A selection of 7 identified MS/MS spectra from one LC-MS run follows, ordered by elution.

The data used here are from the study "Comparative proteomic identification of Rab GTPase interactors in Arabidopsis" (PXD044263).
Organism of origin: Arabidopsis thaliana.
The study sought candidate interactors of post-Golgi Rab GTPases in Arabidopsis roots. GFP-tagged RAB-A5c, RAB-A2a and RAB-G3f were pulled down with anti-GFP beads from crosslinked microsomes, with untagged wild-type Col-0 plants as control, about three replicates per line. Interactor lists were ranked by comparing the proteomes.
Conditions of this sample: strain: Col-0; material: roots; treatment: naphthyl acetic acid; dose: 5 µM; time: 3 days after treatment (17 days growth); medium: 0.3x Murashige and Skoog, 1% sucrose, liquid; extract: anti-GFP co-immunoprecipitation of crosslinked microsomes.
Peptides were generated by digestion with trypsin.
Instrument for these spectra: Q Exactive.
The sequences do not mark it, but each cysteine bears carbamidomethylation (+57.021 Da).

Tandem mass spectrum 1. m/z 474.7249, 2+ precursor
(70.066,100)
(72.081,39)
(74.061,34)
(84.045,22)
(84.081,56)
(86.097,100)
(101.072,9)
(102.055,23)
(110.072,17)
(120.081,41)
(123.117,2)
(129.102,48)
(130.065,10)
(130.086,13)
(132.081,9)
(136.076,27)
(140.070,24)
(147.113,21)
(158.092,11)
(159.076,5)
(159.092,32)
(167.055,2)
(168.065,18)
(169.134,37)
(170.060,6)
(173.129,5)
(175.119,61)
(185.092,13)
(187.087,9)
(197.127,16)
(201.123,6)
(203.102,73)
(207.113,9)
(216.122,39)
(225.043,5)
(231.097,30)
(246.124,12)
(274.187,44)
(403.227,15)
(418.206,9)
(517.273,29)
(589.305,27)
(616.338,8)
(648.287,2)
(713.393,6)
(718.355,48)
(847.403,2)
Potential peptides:
- TEEWEVR	high, 99%
Ion assignments: imm V 72.081, a1+ 74.061, imm E-H2O 84.045, imm E 102.055, y1-NH3+ 158.092, imm W 159.092, y1+ 175.119, a2+ 203.102, b2+ 231.097, y2+ 274.187, y3+ 403.227, y4+ 589.305, y5+ 718.355, y6+ 847.403

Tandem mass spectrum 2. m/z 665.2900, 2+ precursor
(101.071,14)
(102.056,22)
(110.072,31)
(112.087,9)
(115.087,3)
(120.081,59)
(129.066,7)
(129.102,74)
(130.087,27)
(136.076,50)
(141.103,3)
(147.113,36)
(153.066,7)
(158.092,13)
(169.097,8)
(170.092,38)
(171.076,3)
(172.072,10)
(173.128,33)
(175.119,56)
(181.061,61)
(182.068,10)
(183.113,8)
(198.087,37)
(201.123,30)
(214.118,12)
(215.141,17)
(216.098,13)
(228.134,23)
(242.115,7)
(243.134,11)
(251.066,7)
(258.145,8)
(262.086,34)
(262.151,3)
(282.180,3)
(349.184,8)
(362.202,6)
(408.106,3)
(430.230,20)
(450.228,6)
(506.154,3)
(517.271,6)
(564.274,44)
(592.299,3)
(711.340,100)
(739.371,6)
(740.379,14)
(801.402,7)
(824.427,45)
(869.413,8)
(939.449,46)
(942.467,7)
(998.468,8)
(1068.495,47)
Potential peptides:
- NM[Oxidation]EDIFNTSSR	high, 99%
Ion assignments: imm E 102.056, imm R-NH3 112.087, imm F 120.081, y1-NH3+ 158.092, y1+ 175.119, b2-CH4SO+ 198.087, b2+ 262.086, y2+ 262.151, y3+ 349.184, y4+ 450.228, b4+ 506.154, y5+ 564.274, y6+ 711.340, y7+ 824.427, y8+ 939.449, y9+ 1068.495

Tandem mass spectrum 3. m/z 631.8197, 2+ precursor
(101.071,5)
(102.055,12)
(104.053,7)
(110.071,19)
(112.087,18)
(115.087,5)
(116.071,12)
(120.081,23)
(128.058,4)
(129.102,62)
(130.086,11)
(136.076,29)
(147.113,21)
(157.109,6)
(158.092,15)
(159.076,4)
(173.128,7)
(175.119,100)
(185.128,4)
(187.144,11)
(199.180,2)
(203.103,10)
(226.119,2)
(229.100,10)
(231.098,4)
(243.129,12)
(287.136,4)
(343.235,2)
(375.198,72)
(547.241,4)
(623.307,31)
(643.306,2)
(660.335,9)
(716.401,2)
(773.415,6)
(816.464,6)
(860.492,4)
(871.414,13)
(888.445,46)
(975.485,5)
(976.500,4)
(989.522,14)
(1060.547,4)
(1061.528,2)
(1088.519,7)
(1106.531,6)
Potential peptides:
- RMCVLLDAER	high, 99%
Ion assignments: imm E 102.055, imm M 104.053, imm R-NH3 112.087, y1-H2O+ 157.109, y1-NH3+ 158.092, y1+ 175.119, y2-NH3+ 287.136, y3+ 375.198, b4+ 547.241, precursor-NH3++ 623.307, b5-NH3+ 643.306, b5+ 660.335, y6+ 716.401, b6+ 773.415, b7-NH3+ 871.414, b7+ 888.445, y8+ 975.485, b9+ 1088.519, y9+ 1106.531

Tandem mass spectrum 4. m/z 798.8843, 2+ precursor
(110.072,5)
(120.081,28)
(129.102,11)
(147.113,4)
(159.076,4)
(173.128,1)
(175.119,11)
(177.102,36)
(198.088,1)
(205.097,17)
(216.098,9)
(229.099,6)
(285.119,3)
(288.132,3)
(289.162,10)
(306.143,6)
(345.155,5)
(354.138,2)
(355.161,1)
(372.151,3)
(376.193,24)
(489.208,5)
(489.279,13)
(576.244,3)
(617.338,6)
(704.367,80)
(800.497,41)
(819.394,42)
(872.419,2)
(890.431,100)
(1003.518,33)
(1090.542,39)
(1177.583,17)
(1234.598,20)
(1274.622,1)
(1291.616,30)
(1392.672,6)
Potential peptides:
- GFTGGSSIADSQLSGGR	high, 99%
Ion assignments: imm F 120.081, TG internal 159.076, y1+ 175.119, a2+ 177.102, SQ-H2O internal 198.088, b2+ 205.097, SQ internal 216.098, b3-H2O+ 288.132, y3+ 289.162, b3+ 306.143, b4-H2O+ 345.155, y4+ 376.193, b6-H2O+ 489.208, y5+ 489.279, b7-H2O+ 576.244, y6+ 617.338, y7+ 704.367, y8+ 819.394, y9-H2O+ 872.419, y9+ 890.431, y10+ 1003.518, y11+ 1090.542, y12+ 1177.583, y13+ 1234.598, y14+ 1291.616, y15+ 1392.672

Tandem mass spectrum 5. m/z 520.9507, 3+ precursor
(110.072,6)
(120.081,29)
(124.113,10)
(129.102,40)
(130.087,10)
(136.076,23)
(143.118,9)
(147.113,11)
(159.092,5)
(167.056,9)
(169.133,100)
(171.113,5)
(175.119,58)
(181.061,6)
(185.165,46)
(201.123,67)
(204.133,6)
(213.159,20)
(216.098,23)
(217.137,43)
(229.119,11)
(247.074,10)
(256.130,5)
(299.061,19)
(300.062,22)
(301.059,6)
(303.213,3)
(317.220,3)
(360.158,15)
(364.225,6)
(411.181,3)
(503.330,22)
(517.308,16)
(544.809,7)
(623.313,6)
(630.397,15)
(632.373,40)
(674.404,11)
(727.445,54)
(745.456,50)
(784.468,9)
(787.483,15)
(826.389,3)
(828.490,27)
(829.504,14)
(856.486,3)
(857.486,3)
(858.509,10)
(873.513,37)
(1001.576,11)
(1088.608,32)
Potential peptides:
- LMDISQQLETVKR	high, 99%
Ion assignments: y1+ 175.119, a2+ 217.137, y2+ 303.213, b3+ 360.158, y6-H2O++ 364.225, y4+ 503.330, y9++ 544.809, y5+ 632.373, y6-H2O+ 727.445, y6+ 745.456, y7-NH3+ 856.486, y7-NH3+ isotope 857.486, y7+ 873.513, y8+ 1001.576, y9+ 1088.608

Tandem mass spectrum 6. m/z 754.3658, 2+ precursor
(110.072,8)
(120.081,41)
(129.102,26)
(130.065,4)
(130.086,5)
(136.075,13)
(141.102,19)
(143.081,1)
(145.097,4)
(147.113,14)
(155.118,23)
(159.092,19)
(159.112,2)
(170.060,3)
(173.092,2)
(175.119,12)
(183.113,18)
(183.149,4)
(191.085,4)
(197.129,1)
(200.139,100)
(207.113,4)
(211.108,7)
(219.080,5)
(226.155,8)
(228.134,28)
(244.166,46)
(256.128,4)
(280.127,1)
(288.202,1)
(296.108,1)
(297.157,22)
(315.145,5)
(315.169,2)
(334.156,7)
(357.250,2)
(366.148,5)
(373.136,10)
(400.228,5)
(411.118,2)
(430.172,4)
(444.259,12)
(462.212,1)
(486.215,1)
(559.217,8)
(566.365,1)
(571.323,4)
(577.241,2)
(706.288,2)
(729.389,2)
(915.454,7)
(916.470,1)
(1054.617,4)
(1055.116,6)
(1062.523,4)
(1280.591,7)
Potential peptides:
- NISMFWQDEIPK	high, 99%
Ion assignments: imm F 120.081, y1-H2O+ 129.102, y1-NH3+ 130.086, y1+ 147.113, imm W 159.092, SM-CO internal 191.085, a2+ 200.139, b2-NH3+ 211.108, SM internal 219.080, y2-H2O+ 226.155, b2+ 228.134, y2+ 244.166, b3-H2O+ 297.157, WQ internal 315.145, b3+ 315.169, FW internal 334.156, y3+ 357.250, SMF internal 366.148, QDE internal 373.136, WQD internal 430.172, FWQ internal 462.212, WQDE internal 559.217, FWQD internal 577.241, y6+ 729.389, y7+ 915.454, y8+ 1062.523, y10+ 1280.591

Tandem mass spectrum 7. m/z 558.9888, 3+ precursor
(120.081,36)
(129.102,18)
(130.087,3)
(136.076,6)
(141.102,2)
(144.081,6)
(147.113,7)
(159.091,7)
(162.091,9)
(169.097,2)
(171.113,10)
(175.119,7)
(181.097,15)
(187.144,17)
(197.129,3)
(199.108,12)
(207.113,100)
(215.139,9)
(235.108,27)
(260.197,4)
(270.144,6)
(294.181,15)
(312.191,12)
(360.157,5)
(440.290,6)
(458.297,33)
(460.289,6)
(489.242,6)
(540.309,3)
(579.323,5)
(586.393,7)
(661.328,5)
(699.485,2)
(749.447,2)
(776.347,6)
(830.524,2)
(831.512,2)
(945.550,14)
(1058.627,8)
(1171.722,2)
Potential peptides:
- SFAPTLIDMLKPTIK	high, 99%
Ion assignments: imm F 120.081, y1-H2O+ 129.102, y1-NH3+ 130.087, AP-CO internal 141.102, y1+ 147.113, AP internal 169.097, PT-CO internal 171.113, PT-H2O internal 181.097, TL-CO internal 187.144, TL-H2O internal 197.129, PT internal 199.108, a2+ 207.113, TL internal 215.139, b2+ 235.108, y2+ 260.197, APT internal 270.144, PTL-H2O internal 294.181, PTL internal 312.191, IDM internal 360.157, y4-H2O+ 440.290, y4+ 458.297, y5+ 586.393, y6+ 699.485, y7+ 830.524, y8+ 945.550, y9+ 1058.627, y10+ 1171.722